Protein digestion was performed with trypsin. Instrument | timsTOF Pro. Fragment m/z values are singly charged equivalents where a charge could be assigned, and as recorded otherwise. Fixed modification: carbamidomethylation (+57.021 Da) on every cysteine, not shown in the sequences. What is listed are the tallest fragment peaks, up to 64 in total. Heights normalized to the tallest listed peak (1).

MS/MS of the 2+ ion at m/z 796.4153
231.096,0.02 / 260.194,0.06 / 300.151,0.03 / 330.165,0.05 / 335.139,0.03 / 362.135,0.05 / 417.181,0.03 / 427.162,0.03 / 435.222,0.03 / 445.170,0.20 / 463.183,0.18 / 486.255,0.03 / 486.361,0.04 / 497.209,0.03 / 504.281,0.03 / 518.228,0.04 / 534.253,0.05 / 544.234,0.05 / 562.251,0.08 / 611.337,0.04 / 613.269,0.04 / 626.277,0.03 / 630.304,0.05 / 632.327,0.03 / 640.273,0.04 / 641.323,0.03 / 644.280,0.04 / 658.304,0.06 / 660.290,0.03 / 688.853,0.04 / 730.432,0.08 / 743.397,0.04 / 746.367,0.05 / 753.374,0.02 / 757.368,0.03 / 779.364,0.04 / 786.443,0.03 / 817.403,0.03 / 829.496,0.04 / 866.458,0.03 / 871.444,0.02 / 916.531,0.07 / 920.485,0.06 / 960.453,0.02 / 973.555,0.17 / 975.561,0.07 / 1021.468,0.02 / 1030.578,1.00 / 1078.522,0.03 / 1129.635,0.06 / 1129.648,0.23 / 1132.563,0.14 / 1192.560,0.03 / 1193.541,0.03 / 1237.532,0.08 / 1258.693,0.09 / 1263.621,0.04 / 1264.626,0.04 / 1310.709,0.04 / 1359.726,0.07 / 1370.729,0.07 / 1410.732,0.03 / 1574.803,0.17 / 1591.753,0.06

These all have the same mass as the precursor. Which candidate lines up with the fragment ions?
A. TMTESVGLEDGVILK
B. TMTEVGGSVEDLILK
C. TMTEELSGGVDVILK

TMTEVGGSVEDLILK, listed as B. Per candidate, the matched b and y ions number 5 for A, 12 for B and 5 for C.

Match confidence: 99%
Explained peaks: 231.096 [int TE] | 260.194 [y2] | 330.165 [int TEV] | 362.135 [int MTE] | 445.170 [b4-H2O] | 463.183 [b4] | 486.361 [y4] | 534.253 [a5] | 544.234 [b5-H2O] | 562.251 [b5] | 730.432 [y6] | 829.496 [y7] | 916.531 [y8] | 973.555 [y9] | 1030.578 [y10] | 1129.648 [y11] | 1258.693 [y12] | 1359.726 [y13]